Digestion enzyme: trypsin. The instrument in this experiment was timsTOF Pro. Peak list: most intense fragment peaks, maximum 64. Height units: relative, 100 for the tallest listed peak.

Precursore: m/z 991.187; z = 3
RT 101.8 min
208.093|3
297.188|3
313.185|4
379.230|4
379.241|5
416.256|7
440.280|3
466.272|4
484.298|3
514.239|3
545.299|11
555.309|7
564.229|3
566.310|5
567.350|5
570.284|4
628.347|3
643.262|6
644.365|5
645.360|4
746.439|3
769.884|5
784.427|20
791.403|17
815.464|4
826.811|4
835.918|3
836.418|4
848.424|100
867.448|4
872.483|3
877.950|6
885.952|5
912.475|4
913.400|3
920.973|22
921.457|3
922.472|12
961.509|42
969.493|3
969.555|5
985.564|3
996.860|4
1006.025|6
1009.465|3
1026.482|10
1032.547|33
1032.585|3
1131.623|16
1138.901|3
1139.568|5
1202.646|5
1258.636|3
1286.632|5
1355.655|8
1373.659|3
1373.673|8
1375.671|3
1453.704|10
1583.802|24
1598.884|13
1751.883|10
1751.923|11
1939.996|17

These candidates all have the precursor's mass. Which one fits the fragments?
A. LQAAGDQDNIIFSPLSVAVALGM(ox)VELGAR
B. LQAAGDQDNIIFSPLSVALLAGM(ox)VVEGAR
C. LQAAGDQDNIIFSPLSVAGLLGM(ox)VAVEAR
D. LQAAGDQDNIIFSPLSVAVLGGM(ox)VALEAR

Option A.

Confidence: firm, 99%
Labelled peaks:
416.26,y4
545.30,y5
644.37,y6
791.40,y7
848.42,y8
961.51,y9
1032.55,y10
1131.62,y11
566.31,y11²⁺
1202.65,y12
1598.88,y16
313.19,b3
913.40,b9
1026.48,b10
1139.57,b11
1286.63,b12
1373.67,b13
1583.80,b15
1940.00,b19
784.43,y8-CH4SO
1009.47,b10-NH3
1355.66,b13-H2O
1453.70,b14-NH3
1751.88,b17-H2O
1258.64,a12
567.35,internal-PLSVAV